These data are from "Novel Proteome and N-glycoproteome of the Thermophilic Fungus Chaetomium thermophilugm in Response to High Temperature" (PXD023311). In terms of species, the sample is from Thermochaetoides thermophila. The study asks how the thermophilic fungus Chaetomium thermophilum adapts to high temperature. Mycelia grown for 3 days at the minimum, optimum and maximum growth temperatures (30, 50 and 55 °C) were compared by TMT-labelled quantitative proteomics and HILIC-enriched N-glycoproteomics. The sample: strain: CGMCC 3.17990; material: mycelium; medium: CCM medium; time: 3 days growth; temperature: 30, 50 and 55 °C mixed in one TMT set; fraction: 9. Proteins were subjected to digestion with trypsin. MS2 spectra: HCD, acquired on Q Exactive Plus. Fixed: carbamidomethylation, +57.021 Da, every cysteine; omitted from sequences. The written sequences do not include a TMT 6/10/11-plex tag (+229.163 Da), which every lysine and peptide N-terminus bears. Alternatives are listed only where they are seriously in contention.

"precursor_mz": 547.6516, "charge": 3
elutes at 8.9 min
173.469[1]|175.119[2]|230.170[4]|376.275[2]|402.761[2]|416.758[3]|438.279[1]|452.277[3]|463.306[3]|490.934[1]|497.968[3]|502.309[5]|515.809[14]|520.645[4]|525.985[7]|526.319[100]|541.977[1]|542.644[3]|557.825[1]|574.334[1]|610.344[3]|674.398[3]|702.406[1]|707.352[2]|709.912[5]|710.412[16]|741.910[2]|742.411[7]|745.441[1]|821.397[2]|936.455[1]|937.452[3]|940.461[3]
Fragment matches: [(230.170, "cleaved tag"), (376.275, "y1+"), (416.758, "b4++"), (452.277, "b5++"), (463.306, "y2+"), (526.319, "precursor-CH4SO+++"), (541.977, "precursor-NH3+++"), (610.344, "y3+"), (674.398, "y4-CH4SO+"), (745.441, "y5-CH4SO+")]
Leading candidate: KGGMAQM[Oxidation]SK - 90%
Modified residues: oxidation on M7; Monoisotopic mass: 1639.9358 Da; Mass error: -1.7 ppm; Explained intensity: 58%; Bonds covered: 5 of 8; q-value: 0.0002; Precursor neutral mass: 1639.933 Da; Residues the ladder does not order: K1-M4